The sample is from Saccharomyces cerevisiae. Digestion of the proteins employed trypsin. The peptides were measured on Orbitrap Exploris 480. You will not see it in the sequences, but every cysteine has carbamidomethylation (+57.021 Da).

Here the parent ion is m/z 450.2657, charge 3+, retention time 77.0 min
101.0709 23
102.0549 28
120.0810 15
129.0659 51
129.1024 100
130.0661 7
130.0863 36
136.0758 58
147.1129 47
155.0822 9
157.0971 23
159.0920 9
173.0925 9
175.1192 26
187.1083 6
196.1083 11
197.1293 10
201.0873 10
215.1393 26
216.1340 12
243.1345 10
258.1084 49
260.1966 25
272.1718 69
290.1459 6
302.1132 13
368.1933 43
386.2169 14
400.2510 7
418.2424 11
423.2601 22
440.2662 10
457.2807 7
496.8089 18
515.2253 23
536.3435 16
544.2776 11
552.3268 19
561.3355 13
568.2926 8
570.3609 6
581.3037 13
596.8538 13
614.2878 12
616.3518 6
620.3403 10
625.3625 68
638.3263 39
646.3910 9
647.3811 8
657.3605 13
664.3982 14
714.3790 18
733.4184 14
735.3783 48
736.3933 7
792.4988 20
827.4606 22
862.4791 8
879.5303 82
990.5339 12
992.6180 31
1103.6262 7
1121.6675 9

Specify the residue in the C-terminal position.
Lysine, written K.

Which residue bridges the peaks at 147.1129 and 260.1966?
The residue matching the gap of 113.0837 is leucine or isoleucine (L/I), residue mass 113.0841.

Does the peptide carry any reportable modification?
No, nothing to report.

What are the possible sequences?
VGAEISKQIYLK
Confidence: 99%
Other candidates: n/a

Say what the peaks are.
101.07 [immonium Q], 102.05 [immonium E], 129.07 [int(GA)], 129.10 [a2], 130.09 [y1-NH3], 136.08 [immonium Y], 147.11 [y1], 157.10 [b2], 173.09 [int(AE-CO)], 201.09 [int(AE)], 215.14 [int(EI-CO)], 216.13 [int(SK)], 243.13 [int(EI)], 258.11 [int(GAE)], 260.20 [y2], 423.26 [y3], 440.27 [y7++], 457.28 [int(ISKQ)], 496.81 [y8++], 536.34 [y4], 552.33 [y9-H2O++], 561.34 [y9++], 596.85 [y10++], 616.35 [y11-H2O++], 625.36 [y11++], 647.38 [y5-NH3], 664.40 [y5], 792.50 [y6], 879.53 [y7], 992.62 [y8], 1121.67 [y9]

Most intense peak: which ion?
It is a2 at m/z 129.1024: the first 2 residues (VG), charge 1+, minus CO.

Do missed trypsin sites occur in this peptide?
The count is 1, after K7.

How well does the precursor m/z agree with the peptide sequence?
Against the calculated m/z of 450.2660, the error is -0.7 ppm.

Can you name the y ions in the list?
y1, y2, y3, y4, y5, y6, y7, y8, y9, y10 and y11.